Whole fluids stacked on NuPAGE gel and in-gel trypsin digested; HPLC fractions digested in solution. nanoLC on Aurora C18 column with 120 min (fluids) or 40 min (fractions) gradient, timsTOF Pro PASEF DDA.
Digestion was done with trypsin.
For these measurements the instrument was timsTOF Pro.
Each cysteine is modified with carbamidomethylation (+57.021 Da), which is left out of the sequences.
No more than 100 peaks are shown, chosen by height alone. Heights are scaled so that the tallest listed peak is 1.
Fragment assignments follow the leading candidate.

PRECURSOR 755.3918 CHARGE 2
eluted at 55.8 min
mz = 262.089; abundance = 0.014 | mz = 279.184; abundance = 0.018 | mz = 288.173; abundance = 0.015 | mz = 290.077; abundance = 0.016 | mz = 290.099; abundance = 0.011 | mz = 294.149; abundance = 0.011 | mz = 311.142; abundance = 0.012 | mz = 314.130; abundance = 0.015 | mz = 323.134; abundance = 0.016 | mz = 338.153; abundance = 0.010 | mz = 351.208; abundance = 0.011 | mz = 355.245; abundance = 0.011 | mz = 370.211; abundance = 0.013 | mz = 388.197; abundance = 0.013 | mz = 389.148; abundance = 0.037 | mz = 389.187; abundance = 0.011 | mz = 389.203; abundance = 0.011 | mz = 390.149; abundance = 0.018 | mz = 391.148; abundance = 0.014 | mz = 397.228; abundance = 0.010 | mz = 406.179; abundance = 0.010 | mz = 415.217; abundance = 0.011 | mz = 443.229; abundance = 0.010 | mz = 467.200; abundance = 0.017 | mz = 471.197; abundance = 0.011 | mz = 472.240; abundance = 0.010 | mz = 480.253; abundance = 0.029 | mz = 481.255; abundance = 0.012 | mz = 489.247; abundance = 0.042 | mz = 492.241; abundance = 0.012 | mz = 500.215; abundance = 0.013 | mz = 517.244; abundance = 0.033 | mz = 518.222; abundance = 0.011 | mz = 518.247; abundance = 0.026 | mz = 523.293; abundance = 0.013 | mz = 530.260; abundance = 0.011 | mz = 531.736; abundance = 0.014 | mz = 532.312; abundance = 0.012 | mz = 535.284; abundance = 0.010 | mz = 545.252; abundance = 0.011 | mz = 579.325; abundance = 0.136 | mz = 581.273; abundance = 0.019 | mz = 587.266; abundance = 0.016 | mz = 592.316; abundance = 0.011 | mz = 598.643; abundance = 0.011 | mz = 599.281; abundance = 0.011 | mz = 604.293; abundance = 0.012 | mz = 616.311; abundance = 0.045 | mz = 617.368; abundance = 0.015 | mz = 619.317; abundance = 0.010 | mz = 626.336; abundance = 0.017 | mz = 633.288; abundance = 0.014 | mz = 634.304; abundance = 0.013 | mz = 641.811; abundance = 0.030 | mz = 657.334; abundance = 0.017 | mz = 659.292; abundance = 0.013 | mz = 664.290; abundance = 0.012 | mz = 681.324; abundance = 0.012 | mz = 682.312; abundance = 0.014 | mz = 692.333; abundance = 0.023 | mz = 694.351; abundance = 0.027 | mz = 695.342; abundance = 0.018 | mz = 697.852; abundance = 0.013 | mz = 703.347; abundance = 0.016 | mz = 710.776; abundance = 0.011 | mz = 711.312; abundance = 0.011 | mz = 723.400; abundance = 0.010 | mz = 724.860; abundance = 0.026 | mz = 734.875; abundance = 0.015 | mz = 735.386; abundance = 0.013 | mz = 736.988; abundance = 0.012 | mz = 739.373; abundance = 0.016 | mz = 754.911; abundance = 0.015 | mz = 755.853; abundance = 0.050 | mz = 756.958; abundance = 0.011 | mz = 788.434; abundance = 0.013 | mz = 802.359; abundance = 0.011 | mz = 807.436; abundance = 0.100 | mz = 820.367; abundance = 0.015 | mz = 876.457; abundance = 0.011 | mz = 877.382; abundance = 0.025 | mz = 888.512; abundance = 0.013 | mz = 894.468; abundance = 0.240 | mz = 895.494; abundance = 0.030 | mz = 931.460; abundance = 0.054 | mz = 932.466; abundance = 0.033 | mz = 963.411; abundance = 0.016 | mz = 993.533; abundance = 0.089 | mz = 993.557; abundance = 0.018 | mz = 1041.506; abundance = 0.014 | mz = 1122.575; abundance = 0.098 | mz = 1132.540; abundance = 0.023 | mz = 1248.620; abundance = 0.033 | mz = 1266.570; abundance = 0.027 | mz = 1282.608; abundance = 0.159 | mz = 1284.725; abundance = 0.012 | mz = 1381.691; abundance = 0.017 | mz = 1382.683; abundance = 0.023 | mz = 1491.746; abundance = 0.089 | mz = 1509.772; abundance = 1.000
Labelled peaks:
480.25	y4
579.33	y5 +V
694.35	y6 +D
807.44	y7 +L
894.47	y8 +S
993.53	y9 +V
1122.58	y10 +E
1282.61	y11 +C
641.81	y11²⁺
1381.69	y12 +V
388.20	b3 +KVC
517.24	b4 +E
616.31	b5 +V
703.35	b6 +S
931.46	b8 +LD
876.46	y8-H2O
633.29	y11-NH3²⁺
500.22	b4-NH3
599.28	b5-NH3
489.25	a4
1509.77	p
389.15	int. VCE
415.22	int. VSLD
390.15	int. VCE+i
481.26	y4+i
932.47	b8+i
1382.68	y12+i
Leading candidate: KVCEVSLDVFGTR [0.99]
Error: +2.2 ppm | Explained intensity: 66% | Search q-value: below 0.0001